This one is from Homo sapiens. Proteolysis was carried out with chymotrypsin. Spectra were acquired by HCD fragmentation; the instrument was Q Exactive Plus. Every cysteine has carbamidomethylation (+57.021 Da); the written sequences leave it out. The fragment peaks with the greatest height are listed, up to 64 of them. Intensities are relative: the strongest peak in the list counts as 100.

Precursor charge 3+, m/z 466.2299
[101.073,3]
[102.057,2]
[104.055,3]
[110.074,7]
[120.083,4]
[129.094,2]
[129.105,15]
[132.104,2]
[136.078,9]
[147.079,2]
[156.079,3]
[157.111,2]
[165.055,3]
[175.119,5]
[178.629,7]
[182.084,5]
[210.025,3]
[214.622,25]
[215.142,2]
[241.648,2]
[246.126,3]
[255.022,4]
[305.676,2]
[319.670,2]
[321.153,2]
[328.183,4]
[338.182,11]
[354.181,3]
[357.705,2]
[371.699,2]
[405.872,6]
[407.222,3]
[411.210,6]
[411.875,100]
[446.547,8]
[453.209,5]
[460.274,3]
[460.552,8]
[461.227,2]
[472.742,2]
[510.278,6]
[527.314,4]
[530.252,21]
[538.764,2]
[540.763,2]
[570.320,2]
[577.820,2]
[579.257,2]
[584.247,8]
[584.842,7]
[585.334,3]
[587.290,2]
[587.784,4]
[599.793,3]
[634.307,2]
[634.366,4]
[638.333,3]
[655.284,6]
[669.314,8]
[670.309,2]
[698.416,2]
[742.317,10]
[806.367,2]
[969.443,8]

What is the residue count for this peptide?
The peptide has 11 residues.

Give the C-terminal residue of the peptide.
Tyrosine (Y).

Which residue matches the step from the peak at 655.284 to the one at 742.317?
The difference is 87.033, which corresponds to serine (S), residue mass 87.032.

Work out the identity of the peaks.
182.084: y1 +Y
338.182: y2 +R
453.209: y3 +D
584.247: y4 +M
655.284: y5 +A
742.317: y6 +S
969.443: y8 +VQ
157.111: b2 2+ +RR
214.622: b3 2+ +D
527.314: b4 +V
328.183: b5 2+ +Q
371.699: b6 2+ +S
407.222: b7 2+ +A
472.742: b8 2+ +M
530.252: b9 2+ +D
321.153: y2-NH3
411.210: b3-NH3
510.278: b4-NH3
638.333: b5-NH3
319.670: b5-NH3 2+
599.793: b10-NH3 2+
460.552: precursor-NH3 3+
104.055: imm. M
136.078: imm. Y

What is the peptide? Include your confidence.
RRDVQSAMDRY
Probability: 99%